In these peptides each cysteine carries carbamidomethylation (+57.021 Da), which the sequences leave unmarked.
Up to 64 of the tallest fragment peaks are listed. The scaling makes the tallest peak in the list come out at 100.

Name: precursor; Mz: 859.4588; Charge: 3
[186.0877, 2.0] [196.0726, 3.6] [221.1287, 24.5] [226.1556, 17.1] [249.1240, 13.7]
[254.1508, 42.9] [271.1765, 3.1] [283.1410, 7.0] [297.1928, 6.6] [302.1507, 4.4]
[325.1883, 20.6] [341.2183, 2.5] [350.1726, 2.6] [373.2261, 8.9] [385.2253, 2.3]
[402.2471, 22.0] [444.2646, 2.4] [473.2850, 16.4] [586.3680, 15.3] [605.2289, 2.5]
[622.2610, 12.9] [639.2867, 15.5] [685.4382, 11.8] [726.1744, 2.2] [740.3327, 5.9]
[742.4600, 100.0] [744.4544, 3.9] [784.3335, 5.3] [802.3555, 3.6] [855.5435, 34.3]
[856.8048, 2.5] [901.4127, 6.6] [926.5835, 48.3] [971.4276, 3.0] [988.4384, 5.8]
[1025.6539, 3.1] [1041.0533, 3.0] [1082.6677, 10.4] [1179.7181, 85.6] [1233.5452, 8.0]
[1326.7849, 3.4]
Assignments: int(GQ) at 186.09 | a2 at 221.13 | b2 at 249.12 | int(PGV) at 254.15 | y2-NH3 at 271.18 | int(PGQ) at 283.14 | int(FPG) at 302.15 | int(PGVA) at 325.19 | int(GVAL) at 341.22 | b3 at 350.17 | y4-NH3 at 385.23 | y4 at 402.25 | y5 at 473.29 | y6 at 586.37 | y7 at 685.44 | y8 at 742.46 | y9 at 855.54 | y10 at 926.58 | b10-NH3 at 971.43 | y11 at 1025.65 | y12 at 1082.67 | y13 at 1179.72 | b12-NH3 at 1233.55 | y14 at 1326.78
Top candidate: TFTPGQGNNAYVFPGVALGVIAGGIR
How sure: near certain
Elemental formula: C118H182N32O33
Precursor error: -0.1 ppm
Bonds covered: 13 of 25
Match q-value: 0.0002
Precursor neutral mass: 2575.355 Da
Residues whose order the peaks leave open: T1-F2, P4-V12, G23-R26

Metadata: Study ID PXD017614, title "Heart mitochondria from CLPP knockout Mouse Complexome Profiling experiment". The origin of the sample is Mus musculus. Experimental condition: material: heart mitochondria; extract: digitonin, BN-PAGE gel slices. Enzyme: trypsin. Instrument used: Q Exactive. Processing: isotope clusters collapsed and converted to charge 1; other peaks left as measured.